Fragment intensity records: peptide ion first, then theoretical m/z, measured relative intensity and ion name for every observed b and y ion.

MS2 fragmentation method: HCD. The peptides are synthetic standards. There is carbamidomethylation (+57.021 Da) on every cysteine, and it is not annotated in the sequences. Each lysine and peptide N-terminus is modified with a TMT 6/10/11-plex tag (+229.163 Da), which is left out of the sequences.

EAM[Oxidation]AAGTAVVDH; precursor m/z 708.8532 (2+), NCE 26
{156.077, 100} y1
{271.104, 86} y2
{359.213, 7} b1
{370.172, 43} y3
{469.241, 7} y4
{719.360, 7} b5
{948.466, 14} b8
{1047.534, 21} b9
{1146.603, 14} b10
{1261.630, 21} b11

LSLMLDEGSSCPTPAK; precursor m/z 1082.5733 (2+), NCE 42
{343.254, 48} b1
{376.276, 65} y1
{430.286, 82} b2
{447.313, 11} y2
{543.370, 59} b3
{544.366, 100} y3
{645.413, 5} y4
{674.411, 39} b4
{742.466, 17} y5
{787.495, 11} b5
{902.522, 28} b6
{989.529, 2} y7
{1031.564, 5} b7
{1088.586, 3} b8
{1175.618, 2} b9
{1262.650, 2} b10

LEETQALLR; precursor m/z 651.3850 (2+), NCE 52
{175.119, 100} y1
{288.203, 7} y2
{343.254, 43} b1
{401.287, 4} y3
{472.297, 57} b2
{600.383, 5} y5
{601.339, 70} b3
{701.430, 10} y6
{702.387, 34} b4
{830.446, 27} b5

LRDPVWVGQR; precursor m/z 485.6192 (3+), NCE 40
{175.119, 53} y1
{250.181, 39} b2++
{303.178, 3} y2
{307.695, 100} b3++
{343.254, 15} b1
{356.221, 6} b4++
{360.199, 31} y3
{405.755, 15} b5++
{459.267, 43} y4
{498.795, 23} b6++
{548.329, 6} b7++
{576.840, 6} b8++
{614.382, 7} b3
{640.869, 5} b9++
{645.347, 54} y5
{711.435, 2} b4
{744.415, 7} y6
{810.503, 12} b5
{841.468, 63} y7
{956.495, 4} y8
{996.583, 6} b6
{1152.673, 1} b8

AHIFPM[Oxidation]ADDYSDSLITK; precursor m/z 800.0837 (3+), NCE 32
{276.179, 3} b3++
{301.207, 7} b1
{349.713, 8} b4++
{376.276, 33} y1
{398.239, 6} b5++
{438.266, 34} b2
{471.757, 18} b6++
{477.323, 98} y2
{507.276, 6} b7++
{551.350, 55} b3
{564.789, 9} b8++
{590.407, 75} y3
{622.303, 41} b9++
{698.419, 100} b4
{703.492, 21} y4
{703.834, 10} b10++
{747.350, 4} b11++
{790.524, 24} y5
{795.471, 1} b5
{804.864, 15} b12++
{848.380, 9} b13++
{850.916, 5} y13++
{905.551, 18} y6
{942.507, 4} b6
{992.583, 23} y7
{1013.544, 2} b7
{1128.571, 2} b8
{1155.646, 7} y8
{1243.598, 4} b9
{1270.673, 4} y9
{1385.700, 3} y10
{1406.661, 1} b10
{1456.737, 3} y11

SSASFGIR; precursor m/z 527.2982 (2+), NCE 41
{175.119, 98} y1
{288.203, 6} y2
{317.202, 14} b1
{345.224, 8} y3
{404.234, 16} b2
{475.271, 43} b3
{492.293, 8} y4
{562.303, 83} b4
{579.325, 9} y5
{650.362, 11} y6
{709.372, 27} b5
{737.394, 18} y7
{766.393, 100} b6